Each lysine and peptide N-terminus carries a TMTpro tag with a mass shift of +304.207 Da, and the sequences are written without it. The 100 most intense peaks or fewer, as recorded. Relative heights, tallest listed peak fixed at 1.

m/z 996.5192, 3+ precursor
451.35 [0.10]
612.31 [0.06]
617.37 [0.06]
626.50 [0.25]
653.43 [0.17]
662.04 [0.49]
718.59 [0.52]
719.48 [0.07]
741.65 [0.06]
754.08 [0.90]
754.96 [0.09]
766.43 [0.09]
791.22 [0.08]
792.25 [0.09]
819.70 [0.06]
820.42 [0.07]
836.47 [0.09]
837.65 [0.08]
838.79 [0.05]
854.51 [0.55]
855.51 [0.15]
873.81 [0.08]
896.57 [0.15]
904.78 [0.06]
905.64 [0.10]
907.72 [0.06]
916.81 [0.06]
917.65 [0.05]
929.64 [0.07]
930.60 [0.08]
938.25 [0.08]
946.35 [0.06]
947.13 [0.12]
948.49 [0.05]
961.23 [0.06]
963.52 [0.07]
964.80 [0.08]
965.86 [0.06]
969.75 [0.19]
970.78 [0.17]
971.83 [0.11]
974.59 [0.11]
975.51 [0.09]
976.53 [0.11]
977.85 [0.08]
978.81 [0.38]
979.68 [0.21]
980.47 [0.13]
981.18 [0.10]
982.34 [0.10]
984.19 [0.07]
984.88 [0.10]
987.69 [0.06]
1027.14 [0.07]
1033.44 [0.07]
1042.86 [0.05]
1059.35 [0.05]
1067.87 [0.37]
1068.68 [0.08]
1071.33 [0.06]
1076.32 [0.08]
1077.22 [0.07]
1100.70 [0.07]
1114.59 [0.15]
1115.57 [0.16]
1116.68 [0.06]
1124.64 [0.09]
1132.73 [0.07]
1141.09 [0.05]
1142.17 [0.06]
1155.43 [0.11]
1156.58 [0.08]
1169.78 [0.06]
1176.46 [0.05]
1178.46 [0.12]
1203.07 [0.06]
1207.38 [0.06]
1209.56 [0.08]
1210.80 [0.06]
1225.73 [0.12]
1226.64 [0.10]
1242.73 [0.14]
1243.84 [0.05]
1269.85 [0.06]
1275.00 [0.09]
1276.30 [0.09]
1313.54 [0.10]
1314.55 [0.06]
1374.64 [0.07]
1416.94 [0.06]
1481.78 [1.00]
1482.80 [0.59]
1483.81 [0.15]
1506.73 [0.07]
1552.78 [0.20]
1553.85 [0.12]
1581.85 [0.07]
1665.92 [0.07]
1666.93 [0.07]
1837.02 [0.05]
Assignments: 451.35 is y3 +LYR, 836.47 is y8, 1242.73 is y12, 1481.78 is y15 +PAA, 741.65 is y15^2, 1552.78 is y16 +A, 1665.92 is y17 +L, 1067.87 is y21^2, 854.51 is b5, 1114.59 is b7 +PY, 626.50 is b8^2 +H, 662.04 is b9^2 +A, 718.59 is b10^2 +L, 1506.73 is b11 +A, 754.08 is b11^2, 873.81 is b14^2 +PAA, 1027.14 is b17^2 +SYG, 974.59 is y10-18, 1225.73 is b22^2 or y12-17, 855.51 is b5 iso1, 1243.84 is y12 iso1, 1482.80 is y15 iso1, 1553.85 is y16 iso1, 1666.93 is y17 iso1
Shortlist: {"VYTADPYHALAPAASYGVGAVASLYR": 0.99}
PTMs: only the fixed ones
Formula: C132[13C]7H208N32[15N]2O39
Calculated monoisotopic mass: 2986.5513 Da
Explained intensity: 49%
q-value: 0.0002
Protein: RNA binding protein fox-1 homolog 2 (RBFOX2, O43251)
Protein positions: 356-381
Neutral mass: 2986.536 Da
Stretches of unproven order: V1-D5, P6-Y7, P12-A14, S15-G17, G19-S23, L24-R26

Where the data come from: In terms of species, the sample is from Homo sapiens. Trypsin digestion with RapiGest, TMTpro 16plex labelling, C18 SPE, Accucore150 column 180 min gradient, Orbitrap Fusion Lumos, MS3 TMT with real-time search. The sample: strain: HEK293T; material: cultured cells; extract: AHA-labelled newly synthesized proteins, streptavidin enrichment. Enzymatic digestion was performed using trypsin. Setup: Orbitrap Fusion Lumos, CID. Fragment m/z values are accurate only to about 0.5.